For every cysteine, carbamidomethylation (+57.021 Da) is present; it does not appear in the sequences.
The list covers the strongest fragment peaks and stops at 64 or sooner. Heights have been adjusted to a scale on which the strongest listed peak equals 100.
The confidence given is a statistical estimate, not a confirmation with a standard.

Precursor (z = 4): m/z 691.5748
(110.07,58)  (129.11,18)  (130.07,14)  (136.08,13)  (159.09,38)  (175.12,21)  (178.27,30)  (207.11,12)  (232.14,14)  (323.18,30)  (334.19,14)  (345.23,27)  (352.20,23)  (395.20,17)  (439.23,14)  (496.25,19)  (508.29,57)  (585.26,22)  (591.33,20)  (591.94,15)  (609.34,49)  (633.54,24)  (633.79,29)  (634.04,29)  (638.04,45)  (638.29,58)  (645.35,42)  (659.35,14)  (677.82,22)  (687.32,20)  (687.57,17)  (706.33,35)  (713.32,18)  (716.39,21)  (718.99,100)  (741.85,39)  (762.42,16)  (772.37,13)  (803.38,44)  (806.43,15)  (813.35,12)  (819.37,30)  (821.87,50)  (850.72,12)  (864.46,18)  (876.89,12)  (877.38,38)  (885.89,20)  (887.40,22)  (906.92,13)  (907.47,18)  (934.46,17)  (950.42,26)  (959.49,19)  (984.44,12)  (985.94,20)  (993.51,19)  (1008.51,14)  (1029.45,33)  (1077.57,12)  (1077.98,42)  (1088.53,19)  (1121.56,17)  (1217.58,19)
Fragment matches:
ion	m/z
imm H	110.07
imm Y	136.08
imm W	159.09
y1	175.12
y2	232.14
y5^2+	323.18
b3-H2O	334.19
y3	345.23
b3	352.20
HSGL internal	395.20
b4	439.23
b5	496.25
y4	508.29
b6-H2O	591.33
b6	609.34
y23^4+	638.04
y23^4+ M+1	638.29
y5	645.35
y11^2+	677.82
parent-NH3^4+	687.32
parent-NH3^4+ M+1	687.57
y12^2+	706.33
y6	716.39
y19^3+	718.99
y13^2+	741.85
y14-NH3^2+	813.35
y14^2+	821.87
b9	864.46
y15-H2O^2+	876.89
y15-NH3^2+	877.38
y15^2+	885.89
y16^2+	950.42
y8	959.49
y17^2+	985.94
b10	993.51
y18^2+	1029.45
y19^2+	1077.98
y9	1088.53
b11	1121.56
y10	1217.58
Rank 1: LTHSGLPSAEQCAGHEEGWAHYLGR
Confidence: 99%
Monoisotopic mass: 2762.2619 Da
Precursor error: +2.9 ppm
Intensity explained: 72%
Cleavages seen: 22 of 24
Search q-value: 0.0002
Protein match: Hypothetical conserved protein (RHE_CH02687, Q2K6S8)
Position in protein: 109-133
Precursor neutral mass: 2762.270 Da
Order taken from the database: L1-T2, G18-W19

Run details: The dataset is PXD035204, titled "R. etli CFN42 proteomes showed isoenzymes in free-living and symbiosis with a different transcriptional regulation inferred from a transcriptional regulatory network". Organism: Rhizobium etli CFN 42. Experimental condition: strain: CFN42; material: bacteroids from root nodules; setting: symbiosis with Phaseolus vulgaris; time: 18 days post-inoculation. Protease used: trypsin. The instrument was LTQ, and the fragmentation method was HCD.